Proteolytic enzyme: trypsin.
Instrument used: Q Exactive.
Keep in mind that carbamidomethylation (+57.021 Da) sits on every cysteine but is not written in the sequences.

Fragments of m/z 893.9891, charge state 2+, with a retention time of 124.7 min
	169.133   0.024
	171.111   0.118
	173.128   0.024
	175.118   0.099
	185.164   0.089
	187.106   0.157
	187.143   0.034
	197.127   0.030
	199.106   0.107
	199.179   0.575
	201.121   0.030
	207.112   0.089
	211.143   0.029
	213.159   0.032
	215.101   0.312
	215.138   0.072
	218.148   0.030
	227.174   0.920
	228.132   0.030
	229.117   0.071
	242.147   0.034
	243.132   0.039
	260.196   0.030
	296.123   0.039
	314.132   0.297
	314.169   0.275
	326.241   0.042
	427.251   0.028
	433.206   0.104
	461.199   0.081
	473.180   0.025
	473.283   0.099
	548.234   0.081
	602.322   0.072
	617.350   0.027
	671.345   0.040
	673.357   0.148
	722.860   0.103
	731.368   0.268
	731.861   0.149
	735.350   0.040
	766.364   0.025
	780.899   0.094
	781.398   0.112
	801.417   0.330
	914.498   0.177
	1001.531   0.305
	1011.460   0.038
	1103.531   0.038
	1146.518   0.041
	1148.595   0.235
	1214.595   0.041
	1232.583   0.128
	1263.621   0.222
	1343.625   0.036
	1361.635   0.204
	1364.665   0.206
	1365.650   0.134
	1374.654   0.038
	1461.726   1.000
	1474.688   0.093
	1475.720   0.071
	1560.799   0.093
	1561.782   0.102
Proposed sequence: IIVPTDFSIQAENALR, 99%
Modified residues: none | Chemical formula: C80H131N21O25 | Precursor error: +0.6 ppm | Precursor neutral mass: 1785.964 Da | Order not shown by the fragments: N13-L15
Explained peaks:
	169.133   0.024 = VP-CO internal
	171.111   0.118 = PT-CO internal
	173.128   0.024 = SI-CO internal
	175.118   0.099 = y1
	185.164   0.089 = IV-CO internal
	187.106   0.157 = ?
	187.143   0.034 = ?
	197.127   0.030 = VP internal
	199.106   0.107 = PT internal
	199.179   0.575 = a2
	201.121   0.030 = SI internal
	207.112   0.089 = ?
	211.143   0.029 = ?
	213.159   0.032 = IV internal
	215.101   0.312 = ?
	215.138   0.072 = ?
	218.148   0.030 = ?
	227.174   0.920 = b2
	228.132   0.030 = ?
	229.117   0.071 = ?
	242.147   0.034 = IQ internal
	243.132   0.039 = ?
	260.196   0.030 = ?
	296.123   0.039 = PTD-H2O internal
	314.132   0.297 = PTD internal
	314.169   0.275 = ?
	326.241   0.042 = b3
	427.251   0.028 = ?
	433.206   0.104 = ?
	461.199   0.081 = PTDF internal
	473.180   0.025 = ?
	473.283   0.099 = y4
	548.234   0.081 = PTDFS internal
	602.322   0.072 = y5
	617.350   0.027 = ?
	671.345   0.040 = ?
	673.357   0.148 = y6
	722.860   0.103 = y13-NH3(2+)
	731.368   0.268 = y13(2+)
	731.861   0.149 = ?
	735.350   0.040 = ?
	766.364   0.025 = ?
	780.899   0.094 = y14(2+)
	781.398   0.112 = y14(2+) 13C
	801.417   0.330 = y7
	914.498   0.177 = y8
	1001.531   0.305 = y9
	1011.460   0.038 = ?
	1103.531   0.038 = ?
	1146.518   0.041 = ?
	1148.595   0.235 = y10
	1214.595   0.041 = ?
	1232.583   0.128 = ?
	1263.621   0.222 = y11
	1343.625   0.036 = ?
	1361.635   0.204 = ?
	1364.665   0.206 = y12
	1365.650   0.134 = ?
	1374.654   0.038 = ?
	1461.726   1.000 = y13
	1474.688   0.093 = ?
	1475.720   0.071 = ?
	1560.799   0.093 = y14
	1561.782   0.102 = ?